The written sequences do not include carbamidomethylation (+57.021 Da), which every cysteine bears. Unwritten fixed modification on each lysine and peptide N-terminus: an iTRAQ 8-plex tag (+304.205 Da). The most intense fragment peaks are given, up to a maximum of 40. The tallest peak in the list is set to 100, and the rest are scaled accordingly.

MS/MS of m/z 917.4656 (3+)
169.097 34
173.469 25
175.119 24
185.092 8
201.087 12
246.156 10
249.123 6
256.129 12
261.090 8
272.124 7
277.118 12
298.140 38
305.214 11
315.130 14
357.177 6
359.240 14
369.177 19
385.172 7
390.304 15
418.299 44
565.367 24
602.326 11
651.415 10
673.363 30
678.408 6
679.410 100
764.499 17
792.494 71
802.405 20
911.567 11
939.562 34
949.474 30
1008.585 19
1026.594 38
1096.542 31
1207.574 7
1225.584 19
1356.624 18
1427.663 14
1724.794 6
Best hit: LFNLFSPAEAMEFFEANEIAR [confident]
PTMs: only the fixed ones | Formula: C120[13C]7H188N29[15N]O36S | Calculated monoisotopic mass: 2749.3728 Da | Bonds covered: 17 of 20 | Neutral mass: 2749.375 Da | Order not shown by the fragments: P7-E9, N17-E18
Matched peaks: b3 679.410; b4 792.494; b1 418.299; b6 1026.594; internal PAE 298.140; b5 939.562; internal PA 169.097; y9 1096.542; y8 949.474; y6 673.363; b2 565.367; y1 175.119; y7 802.405; y10 1225.584; b6-H2O 1008.585; internal PAEA 369.177; y11 1356.624; a4 764.499; a1 390.304; y12 1427.663; y3 359.240; internal EAN 315.130; internal EF 277.118; internal SPA 256.129; internal AE 201.087; whole tag 305.214; a5 911.567; y5 602.326; y2 246.156; a3 651.415; internal ME 261.090; internal SP 185.092; internal SPAE 385.172; y10-H2O 1207.574; internal AEA 272.124; y15 1724.794; internal NEI 357.177; internal EF-CO 249.123

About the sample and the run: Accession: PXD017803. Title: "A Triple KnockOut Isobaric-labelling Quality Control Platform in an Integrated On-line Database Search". This one is from Saccharomyces cerevisiae. The protease used was trypsin. Fragmentation method: HCD.